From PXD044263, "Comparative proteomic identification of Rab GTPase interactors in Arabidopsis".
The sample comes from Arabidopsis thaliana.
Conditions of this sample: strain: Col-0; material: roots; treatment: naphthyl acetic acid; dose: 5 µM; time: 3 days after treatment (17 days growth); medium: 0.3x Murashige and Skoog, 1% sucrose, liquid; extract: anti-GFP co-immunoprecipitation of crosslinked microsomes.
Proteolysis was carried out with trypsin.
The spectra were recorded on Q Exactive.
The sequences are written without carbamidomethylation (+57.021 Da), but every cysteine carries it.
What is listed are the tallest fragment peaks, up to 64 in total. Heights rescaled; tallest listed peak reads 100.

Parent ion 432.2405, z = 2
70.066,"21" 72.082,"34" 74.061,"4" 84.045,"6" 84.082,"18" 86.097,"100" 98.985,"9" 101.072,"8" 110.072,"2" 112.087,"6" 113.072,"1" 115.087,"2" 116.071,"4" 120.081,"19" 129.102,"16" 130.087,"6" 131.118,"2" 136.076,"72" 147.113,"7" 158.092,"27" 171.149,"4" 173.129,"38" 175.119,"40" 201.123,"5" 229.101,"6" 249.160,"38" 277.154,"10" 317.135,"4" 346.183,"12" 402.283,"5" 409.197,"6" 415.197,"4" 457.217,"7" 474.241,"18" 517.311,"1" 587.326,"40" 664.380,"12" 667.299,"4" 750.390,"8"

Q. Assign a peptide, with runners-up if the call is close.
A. LYLQGNR (0.99)

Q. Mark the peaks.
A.
84.045  imm(Q-NH3)
86.097  imm(L/I)
101.072  imm(Q)
112.087  imm(R-NH3)
136.076  imm(Y)
158.092  y1-NH3
175.119  y1
249.160  a2
277.154  b2
346.183  y3
457.217  y4-NH3
474.241  y4
587.326  y5
750.390  y6

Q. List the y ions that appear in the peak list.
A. y1, y3, y4, y5 and y6.

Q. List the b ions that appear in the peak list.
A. b2.

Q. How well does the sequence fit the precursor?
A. The deviation from the calculated m/z of 432.2403 is +0.4 ppm.

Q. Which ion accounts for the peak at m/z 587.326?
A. The signal at m/z 587.326 corresponds to y5, namely the last 5 residues (LQGNR), charge 1+.